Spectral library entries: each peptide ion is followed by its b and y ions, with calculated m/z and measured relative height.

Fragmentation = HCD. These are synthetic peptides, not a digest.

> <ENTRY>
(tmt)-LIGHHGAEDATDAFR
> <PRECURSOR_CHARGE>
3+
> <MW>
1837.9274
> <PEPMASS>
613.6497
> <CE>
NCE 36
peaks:
175.119 <26> y1;
322.187 <2> y2;
325.713 <4> b4 2+;
343.254 <26> b1;
393.224 <51> y3;
394.242 <22> b5 2+;
422.753 <40> b6 2+;
456.338 <20> b2;
458.272 <16> b7 2+;
508.251 <5> y4;
513.360 <58> b3;
522.793 <11> b8 2+;
580.307 <22> b9 2+;
595.265 <41> y11 2+;
609.299 <7> y5;
615.825 <8> b10 2+;
650.419 <100> b4;
680.336 <37> y6;
723.862 <17> b12 2+;
759.381 <6> b13 2+;
787.478 <3> b5;
795.363 <24> y7;
832.915 <2> b14 2+;
924.406 <22> y8;
995.443 <26> y9;
1052.464 <99> y10;
1189.523 <8> y11
$$$$

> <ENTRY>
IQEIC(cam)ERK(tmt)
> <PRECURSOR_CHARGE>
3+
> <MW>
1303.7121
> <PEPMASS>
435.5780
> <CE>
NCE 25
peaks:
242.150 <9> b2;
331.213 <1> y3 2+;
371.193 <1> b3;
376.276 <3> y1;
411.229 <7> y4 2+;
467.771 <14> y5 2+;
532.292 <100> y6 2+;
596.321 <71> y7 2+
$$$$

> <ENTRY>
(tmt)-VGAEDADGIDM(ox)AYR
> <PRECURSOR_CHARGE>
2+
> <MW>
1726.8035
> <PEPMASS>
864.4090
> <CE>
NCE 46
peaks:
175.119 <100> y1;
329.239 <47> b1;
338.182 <22> y2;
386.260 <42> b2;
409.219 <31> y3;
457.297 <35> b3;
556.255 <2> y4;
586.340 <27> b4;
701.367 <67> b5;
772.404 <9> b6;
887.431 <33> b7;
944.452 <27> b8;
1057.536 <2> b9;
1172.563 <7> b10
$$$$

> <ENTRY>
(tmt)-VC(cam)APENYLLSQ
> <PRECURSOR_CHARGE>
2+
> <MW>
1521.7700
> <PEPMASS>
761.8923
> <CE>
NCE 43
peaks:
147.076 <41> y1;
234.108 <45> y2;
329.239 <27> b1;
347.193 <2> y3;
489.269 <59> b2;
560.306 <100> b3;
657.359 <3> b4;
786.402 <35> b5;
900.445 <80> b6;
1063.508 <16> b7;
1176.592 <2> b8
$$$$

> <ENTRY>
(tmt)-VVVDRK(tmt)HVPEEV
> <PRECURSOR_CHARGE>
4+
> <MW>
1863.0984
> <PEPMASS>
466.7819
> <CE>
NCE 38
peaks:
118.086 <30> y1;
329.239 <10> b1;
385.925 <5> b6 3+;
399.755 <2> b5 2+;
428.307 <6> b2;
431.612 <79> b7 3+;
464.634 <70> b8 3+;
473.224 <2> y4;
496.985 <8> b9 3+;
540.000 <100> b10 3+;
578.384 <4> b6 2+;
583.014 <36> b11 3+;
642.402 <11> b4;
646.914 <6> b7 2+;
696.448 <4> b8 2+;
809.496 <2> b10 2+
$$$$

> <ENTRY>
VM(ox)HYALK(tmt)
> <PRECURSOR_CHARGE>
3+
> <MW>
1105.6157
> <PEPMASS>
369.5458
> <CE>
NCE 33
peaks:
192.589 <2> b3 2+;
376.276 <100> y1;
384.170 <30> b3;
430.763 <2> y5 2+;
489.360 <47> y2;
504.281 <2> y6 2+;
547.233 <8> b4;
560.397 <22> y3;
618.270 <8> b5;
723.460 <16> y4
$$$$

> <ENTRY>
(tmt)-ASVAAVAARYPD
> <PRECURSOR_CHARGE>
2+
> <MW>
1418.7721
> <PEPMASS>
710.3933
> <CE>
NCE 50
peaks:
231.098 <90> y2;
301.207 <55> b1;
388.239 <76> b2;
394.161 <7> y3;
487.308 <58> b3;
550.262 <4> y4;
558.345 <100> b4;
621.299 <2> y5;
629.382 <96> b5;
692.336 <2> y6;
728.450 <21> b6;
799.488 <7> b7;
870.525 <3> b8;
933.479 <2> y9;
1032.547 <1> y10
$$$$